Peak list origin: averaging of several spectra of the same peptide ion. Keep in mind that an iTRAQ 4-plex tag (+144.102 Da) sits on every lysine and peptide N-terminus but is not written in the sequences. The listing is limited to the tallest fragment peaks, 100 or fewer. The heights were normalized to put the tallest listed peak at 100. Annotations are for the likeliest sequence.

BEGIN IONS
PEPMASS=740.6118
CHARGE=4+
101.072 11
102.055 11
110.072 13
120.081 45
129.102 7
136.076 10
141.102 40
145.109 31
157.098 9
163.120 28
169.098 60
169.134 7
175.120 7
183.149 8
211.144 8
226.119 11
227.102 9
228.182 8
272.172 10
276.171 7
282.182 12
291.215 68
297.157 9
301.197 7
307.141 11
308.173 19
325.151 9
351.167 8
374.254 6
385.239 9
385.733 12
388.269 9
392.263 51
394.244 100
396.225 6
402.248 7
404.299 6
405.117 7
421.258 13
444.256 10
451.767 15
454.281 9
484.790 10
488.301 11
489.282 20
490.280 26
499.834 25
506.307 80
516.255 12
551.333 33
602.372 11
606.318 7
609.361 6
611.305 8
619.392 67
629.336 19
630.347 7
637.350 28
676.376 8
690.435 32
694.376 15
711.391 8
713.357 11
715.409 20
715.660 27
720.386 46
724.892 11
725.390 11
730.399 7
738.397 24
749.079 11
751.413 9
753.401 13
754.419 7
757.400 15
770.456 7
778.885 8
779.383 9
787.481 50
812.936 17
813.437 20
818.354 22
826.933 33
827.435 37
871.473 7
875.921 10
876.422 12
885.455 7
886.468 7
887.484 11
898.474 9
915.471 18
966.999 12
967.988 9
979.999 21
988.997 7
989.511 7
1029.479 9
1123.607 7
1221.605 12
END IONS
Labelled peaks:
- 102.055: immonium E
- 120.081: immonium F
- 136.076: immonium Y
- 141.102: PA-CO internal
- 145.109: intact tag
- 169.098: PA internal
- 227.102: PE internal
- 282.182: PAL internal
- 291.215: y_1+
- 301.197: y_4-H2O++
- 308.173: b_1+
- 374.254: y_2-H2O+
- 385.239: y_6-H2O++
- 385.733: y_6-NH3++
- 392.263: y_2+
- 394.244: y_6++
- 396.225: PALN internal
- 402.248: EK internal
- 421.258: b_2+
- 488.301: y_3-H2O+
- 489.282: y_3-NH3+
- 490.280: b_3-H3PO4+
- 506.307: y_3+
- 619.392: y_4+
- 637.350: b_4-H3PO4+
- 690.435: y_5+
- 711.391: PPEKD internal
- 724.892: b_10-H3PO4++
- 725.390: b_10-H3PO4++ iso1
- 738.397: b_5-H3PO4+
- 753.401: b_11-H3PO4++
- 770.456: y_6-NH3+
- 787.481: y_6+
- 826.933: b_12-H3PO4++
- 827.435: b_12-H3PO4++ iso1
- 875.921: b_12++
- 876.422: b_12++ iso1
Suggested sequence: YLS(ph)FTPPEKDGFPS(ph)GTPALNTK
Estimated confidence: low, 50%
Other possibilities: YLS(ph)FTPPEKDGFPSGT(ph)PALNTK, low, 40%
Organism: Mus musculus

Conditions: This sample is of Mus musculus origin. Tandem mass spectra were obtained by HCD.